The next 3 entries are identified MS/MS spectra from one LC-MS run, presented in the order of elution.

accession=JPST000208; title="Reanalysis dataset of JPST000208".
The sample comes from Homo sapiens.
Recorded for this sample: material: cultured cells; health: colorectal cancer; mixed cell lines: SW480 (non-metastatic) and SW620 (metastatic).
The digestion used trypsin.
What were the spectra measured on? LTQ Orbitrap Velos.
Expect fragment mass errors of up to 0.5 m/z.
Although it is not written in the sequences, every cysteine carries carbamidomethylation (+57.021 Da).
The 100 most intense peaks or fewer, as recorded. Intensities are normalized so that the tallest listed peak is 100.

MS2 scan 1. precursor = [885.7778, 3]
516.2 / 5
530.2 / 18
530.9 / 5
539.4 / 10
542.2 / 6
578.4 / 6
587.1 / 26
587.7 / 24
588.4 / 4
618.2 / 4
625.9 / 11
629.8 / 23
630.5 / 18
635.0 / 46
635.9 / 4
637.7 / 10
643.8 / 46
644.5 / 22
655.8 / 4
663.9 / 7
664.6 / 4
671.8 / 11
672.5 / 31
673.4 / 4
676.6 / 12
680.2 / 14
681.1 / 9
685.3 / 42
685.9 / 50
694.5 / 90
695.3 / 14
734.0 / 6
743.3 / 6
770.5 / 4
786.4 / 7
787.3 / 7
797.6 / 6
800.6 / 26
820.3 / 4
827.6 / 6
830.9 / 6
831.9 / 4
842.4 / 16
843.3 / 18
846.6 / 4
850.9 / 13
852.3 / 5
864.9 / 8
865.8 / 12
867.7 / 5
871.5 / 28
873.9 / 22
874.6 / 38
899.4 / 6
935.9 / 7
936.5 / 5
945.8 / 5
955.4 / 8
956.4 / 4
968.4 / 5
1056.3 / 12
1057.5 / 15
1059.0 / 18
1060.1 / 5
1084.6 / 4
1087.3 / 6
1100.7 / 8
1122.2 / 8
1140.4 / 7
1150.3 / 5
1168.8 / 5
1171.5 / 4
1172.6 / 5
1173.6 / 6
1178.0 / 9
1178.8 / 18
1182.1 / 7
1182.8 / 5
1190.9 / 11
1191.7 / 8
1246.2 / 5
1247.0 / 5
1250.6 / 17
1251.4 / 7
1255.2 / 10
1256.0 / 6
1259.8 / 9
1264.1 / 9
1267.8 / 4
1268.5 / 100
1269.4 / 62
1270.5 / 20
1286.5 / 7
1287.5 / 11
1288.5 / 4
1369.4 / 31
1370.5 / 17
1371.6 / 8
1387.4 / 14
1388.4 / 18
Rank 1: HYSRLEICNLTPDTLTSDTYKK
Chance of being right: 99%
PTMs: only the fixed ones | Theoretical neutral mass: 2654.3010 Da | Mass error: +4.0 ppm | Cleavages seen: 15 of 21 | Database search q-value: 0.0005 | Residues the ladder does not order: S3-E6, T16-D18, T19-Y20
Peak labels: b8²⁺ = 530.2, y4 = 539.4, y11²⁺ = 635.0, b10²⁺ = 643.8, y12²⁺ = 685.3, b11²⁺ = 694.5, b6 = 786.4, b13²⁺ = 800.6, y7 = 842.4, b14²⁺ = 850.9, b7 = 899.4, y8 = 955.4, y8 M+1 = 956.4, b18²⁺ = 1059.0, y10 = 1171.5, b9 = 1173.6, y20²⁺ = 1178.0, b20²⁺ = 1190.9, b21²⁺ = 1255.2, y21²⁺ = 1259.8, y11 = 1268.5, y11 M+1 = 1269.4, y12 = 1369.4, y12 M+1 = 1370.5

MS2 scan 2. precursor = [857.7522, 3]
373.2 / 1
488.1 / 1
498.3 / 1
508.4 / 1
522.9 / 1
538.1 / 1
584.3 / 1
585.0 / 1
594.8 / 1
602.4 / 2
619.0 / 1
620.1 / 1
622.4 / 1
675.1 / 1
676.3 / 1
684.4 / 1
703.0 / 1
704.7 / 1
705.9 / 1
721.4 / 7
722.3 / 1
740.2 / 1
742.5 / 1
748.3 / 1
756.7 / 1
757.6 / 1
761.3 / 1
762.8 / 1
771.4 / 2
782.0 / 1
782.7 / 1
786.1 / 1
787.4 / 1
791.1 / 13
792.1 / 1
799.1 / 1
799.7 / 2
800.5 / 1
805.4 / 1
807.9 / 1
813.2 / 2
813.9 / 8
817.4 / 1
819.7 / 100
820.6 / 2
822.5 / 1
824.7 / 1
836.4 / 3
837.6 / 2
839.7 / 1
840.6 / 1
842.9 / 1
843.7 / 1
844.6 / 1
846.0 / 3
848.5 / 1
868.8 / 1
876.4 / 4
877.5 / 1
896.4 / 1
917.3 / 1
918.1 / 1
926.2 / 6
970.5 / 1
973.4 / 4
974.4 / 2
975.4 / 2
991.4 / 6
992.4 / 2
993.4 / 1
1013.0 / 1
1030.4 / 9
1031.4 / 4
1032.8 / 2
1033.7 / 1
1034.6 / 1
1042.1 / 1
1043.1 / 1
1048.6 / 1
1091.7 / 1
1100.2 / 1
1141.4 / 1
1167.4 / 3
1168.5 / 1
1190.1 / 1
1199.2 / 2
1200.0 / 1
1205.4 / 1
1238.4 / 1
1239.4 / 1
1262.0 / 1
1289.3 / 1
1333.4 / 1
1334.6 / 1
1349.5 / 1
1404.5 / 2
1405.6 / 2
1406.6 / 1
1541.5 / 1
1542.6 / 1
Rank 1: DTRDQFLDTLQAHGHDVNSFVR
Chance of being right: 99%
PTMs: none | Theoretical neutral mass: 2570.2262 Da | Mass error: +3.3 ppm | Cleavages seen: 7 of 21 | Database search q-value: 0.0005 | Residues the ladder does not order: T2-L7, T9-A12, G14-H15, V17-R22
Peak labels: y6 = 721.4, y6 M+1 = 722.3, b13²⁺ = 771.4, y14²⁺ or b14-H2O²⁺ = 791.1, y21³⁺ = 819.7, y7 = 836.4, b7 = 876.4, b7 M+1 = 877.5, b8 = 991.4, b8 M+1 = 992.4, y9 = 1030.4, y9 M+1 = 1031.4, y10 = 1167.4, y10 M+1 = 1168.5

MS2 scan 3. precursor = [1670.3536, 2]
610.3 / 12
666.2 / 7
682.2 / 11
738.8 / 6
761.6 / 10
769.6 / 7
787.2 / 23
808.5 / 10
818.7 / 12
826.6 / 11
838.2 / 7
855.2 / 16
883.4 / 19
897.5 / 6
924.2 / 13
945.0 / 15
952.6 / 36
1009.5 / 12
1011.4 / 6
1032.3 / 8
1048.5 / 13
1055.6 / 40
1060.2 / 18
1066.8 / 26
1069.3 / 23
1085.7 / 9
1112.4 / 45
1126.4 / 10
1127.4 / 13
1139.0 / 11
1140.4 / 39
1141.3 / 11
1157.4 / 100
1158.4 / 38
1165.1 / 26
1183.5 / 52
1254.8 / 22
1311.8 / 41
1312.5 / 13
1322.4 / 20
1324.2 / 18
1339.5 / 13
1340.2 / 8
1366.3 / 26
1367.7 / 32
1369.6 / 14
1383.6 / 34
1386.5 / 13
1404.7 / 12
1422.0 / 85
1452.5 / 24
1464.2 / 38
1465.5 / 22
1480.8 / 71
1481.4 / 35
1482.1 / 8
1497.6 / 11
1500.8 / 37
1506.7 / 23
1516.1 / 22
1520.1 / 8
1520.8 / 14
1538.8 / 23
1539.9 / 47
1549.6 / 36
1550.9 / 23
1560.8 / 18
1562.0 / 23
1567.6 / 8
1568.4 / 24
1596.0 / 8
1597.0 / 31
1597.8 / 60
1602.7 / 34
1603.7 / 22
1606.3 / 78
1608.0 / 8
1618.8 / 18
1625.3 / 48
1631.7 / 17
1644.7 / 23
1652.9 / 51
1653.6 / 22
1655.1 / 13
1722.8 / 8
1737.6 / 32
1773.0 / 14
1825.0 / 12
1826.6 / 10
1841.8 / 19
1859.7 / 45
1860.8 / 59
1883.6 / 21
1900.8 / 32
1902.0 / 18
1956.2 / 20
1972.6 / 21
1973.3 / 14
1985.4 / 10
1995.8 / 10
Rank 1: RKELEQVCNPIISGLYQGAGGPGPGGFGAQGPK
Chance of being right: 99%
PTMs: only the fixed ones | Theoretical neutral mass: 3338.6830 Da | Mass error: +2.9 ppm | Cleavages seen: 12 of 32 | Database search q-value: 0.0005 | Residues the ladder does not order: R1-E3, L4-V7, C8-N9, P10-I11, G14-L15, G18-A19, P22-K33
Peak labels: b7 = 883.4, y10-H2O = 897.5, y12 = 1069.3, y13 = 1126.4, b9 = 1157.4, b9 M+1 = 1158.4, y14 = 1183.5, y16 = 1311.8, a11 = 1339.5, b11 = 1367.7, y30²⁺ = 1464.2, b12 = 1480.8, b13-H2O = 1549.6, b13 = 1567.6, y18 = 1602.7, y18 M+1 = 1603.7, b14-NH3 = 1608.0, b15 = 1737.6, y20 = 1773.0, y21-H2O = 1841.8, y21 = 1859.7, y21 M+1 = 1860.8, b16 = 1900.8